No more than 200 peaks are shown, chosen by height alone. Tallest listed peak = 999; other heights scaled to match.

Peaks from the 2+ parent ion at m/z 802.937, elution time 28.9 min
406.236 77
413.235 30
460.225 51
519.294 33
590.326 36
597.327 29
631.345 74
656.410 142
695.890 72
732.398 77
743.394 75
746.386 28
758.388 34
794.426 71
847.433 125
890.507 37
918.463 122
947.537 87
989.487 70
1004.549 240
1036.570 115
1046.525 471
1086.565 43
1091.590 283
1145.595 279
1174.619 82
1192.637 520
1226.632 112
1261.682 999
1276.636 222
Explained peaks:
* 656.410 = y5
* 890.507 = y7
* 947.537 = y8
* 1004.549 = y9
* 1091.590 = y10
* 1192.637 = y11
* 746.386 = y14^2
* 413.235 = b4
* 1046.525 = b11
* 1174.619 = y11-18
* 794.426 = precursor-17^2
First choice: IGEITSGGFSPNLK[Carbamidomethyl]K - likely, 65%; else IGEITSGGFSPNLKK[Carbamidomethyl] - unlikely, 5%
Positional isomers that this scan does not fully resolve.
Measured neutral mass: 1603.859 Da

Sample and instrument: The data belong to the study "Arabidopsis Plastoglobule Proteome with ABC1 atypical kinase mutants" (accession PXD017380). The sample material stems from Arabidopsis thaliana. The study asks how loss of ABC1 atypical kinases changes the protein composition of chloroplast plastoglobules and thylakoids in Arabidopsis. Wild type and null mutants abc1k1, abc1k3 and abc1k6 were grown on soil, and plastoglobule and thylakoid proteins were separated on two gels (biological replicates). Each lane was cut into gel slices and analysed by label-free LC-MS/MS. Experimental condition: strain: Col-0; time: 2.5 weeks growth; medium: soil, 16 hour photoperiod. Protein digestion was performed with trypsin. The data come from Q Exactive.